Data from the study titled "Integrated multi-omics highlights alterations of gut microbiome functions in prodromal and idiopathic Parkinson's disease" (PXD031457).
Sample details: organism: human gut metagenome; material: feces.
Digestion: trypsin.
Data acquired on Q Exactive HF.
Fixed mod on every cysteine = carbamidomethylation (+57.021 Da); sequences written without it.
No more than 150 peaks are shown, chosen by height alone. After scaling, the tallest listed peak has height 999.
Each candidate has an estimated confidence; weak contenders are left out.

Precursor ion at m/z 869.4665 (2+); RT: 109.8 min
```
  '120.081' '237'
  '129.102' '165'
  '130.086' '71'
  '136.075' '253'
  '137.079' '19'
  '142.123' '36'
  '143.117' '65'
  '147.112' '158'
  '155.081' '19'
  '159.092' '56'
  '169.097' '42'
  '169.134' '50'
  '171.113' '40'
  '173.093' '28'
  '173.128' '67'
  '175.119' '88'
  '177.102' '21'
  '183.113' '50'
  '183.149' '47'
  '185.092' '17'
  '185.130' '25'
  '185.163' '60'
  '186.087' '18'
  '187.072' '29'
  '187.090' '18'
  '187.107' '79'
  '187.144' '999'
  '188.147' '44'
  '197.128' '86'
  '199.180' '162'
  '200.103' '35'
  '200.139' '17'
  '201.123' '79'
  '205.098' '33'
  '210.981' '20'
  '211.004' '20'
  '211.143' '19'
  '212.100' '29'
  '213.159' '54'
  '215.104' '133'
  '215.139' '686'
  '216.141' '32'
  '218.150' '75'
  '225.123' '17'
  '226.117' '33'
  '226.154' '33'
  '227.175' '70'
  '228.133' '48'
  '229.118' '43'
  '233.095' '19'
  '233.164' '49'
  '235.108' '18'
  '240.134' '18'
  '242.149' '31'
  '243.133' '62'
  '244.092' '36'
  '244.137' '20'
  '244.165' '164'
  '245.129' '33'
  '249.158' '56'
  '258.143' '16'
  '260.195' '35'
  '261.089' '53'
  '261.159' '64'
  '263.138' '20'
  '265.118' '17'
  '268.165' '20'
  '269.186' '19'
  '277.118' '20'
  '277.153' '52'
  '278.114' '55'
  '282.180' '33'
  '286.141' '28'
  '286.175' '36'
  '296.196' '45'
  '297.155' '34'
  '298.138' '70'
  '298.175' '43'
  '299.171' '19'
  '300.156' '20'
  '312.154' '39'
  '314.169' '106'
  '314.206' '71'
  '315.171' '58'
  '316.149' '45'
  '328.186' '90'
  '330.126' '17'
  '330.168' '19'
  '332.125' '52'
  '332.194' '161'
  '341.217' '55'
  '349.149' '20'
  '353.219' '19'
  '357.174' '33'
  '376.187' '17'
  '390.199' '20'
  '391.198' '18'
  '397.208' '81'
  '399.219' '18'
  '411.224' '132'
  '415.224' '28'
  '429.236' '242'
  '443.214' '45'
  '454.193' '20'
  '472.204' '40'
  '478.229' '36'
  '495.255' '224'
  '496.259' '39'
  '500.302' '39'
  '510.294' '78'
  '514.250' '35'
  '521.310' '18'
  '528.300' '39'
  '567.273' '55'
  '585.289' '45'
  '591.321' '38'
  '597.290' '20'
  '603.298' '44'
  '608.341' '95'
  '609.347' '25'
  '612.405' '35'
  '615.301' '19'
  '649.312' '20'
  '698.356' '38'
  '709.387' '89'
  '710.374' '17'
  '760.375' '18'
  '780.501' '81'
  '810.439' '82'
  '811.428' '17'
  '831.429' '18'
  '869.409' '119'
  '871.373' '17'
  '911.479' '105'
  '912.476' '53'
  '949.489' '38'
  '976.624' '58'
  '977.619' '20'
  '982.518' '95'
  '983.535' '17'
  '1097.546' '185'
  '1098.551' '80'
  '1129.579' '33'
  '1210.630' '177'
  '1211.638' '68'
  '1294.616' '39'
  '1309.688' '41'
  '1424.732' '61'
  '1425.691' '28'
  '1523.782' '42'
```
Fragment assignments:
mz,ion
147.112,y1 +K
218.150,y2 +A
332.194,y3 +N
495.255,y4 +Y
608.341,y5 +L
709.387,y6 +T
810.439,y7 +T
911.479,y8 +T
982.518,y9 +A
1097.546,y10 +D
1210.630,y11 +L
1309.688,y12 +V
1424.732,y13 +D
1523.782,y14 +V
215.139,b2 +TI
314.206,b3 +V
429.236,b4 +D
528.300,b5 +V
129.102,y1-H2O
130.086,y1-NH3
200.139,y2-H2O
201.123,y2-NH3
478.229,y4-NH3
591.321,y5-NH3
197.128,b2-H2O
296.196,b3-H2O
411.224,b4-H2O
510.294,b5-H2O
187.144,a2
155.081,int AT-H2O
173.093,int AT
185.163,int IV-CO
186.087,int NA
187.072,int DA
187.107,int VD-CO
213.159,int IV
215.104,int VD
229.118,int LD
249.158,int LY-CO
277.153,int LY
278.114,int YN
300.156,int LDA
314.169,int VDV
328.186,int IVD
349.149,int YNA
391.198,int LYN
443.214,int DVLD
136.075,immonium Y
137.079,immonium Y 13C
188.147,a2 13C
216.141,b2 13C
496.259,y4 13C
609.347,y5 13C
912.476,y8 13C
1098.551,y10 13C
1211.638,y11 13C
Top hit: TIVDVLDATTTLYNAK (confidence 0.99)
Modified residues: none | Elemental formula: C77H128N18O27 | Monoisotopic mass: 1736.9196 Da | Explained intensity: 61% | Backbone bonds with an ion: 14 of 15 | Precursor neutral mass: 1736.918 Da | Order not fixed by the main ion series: T1-I2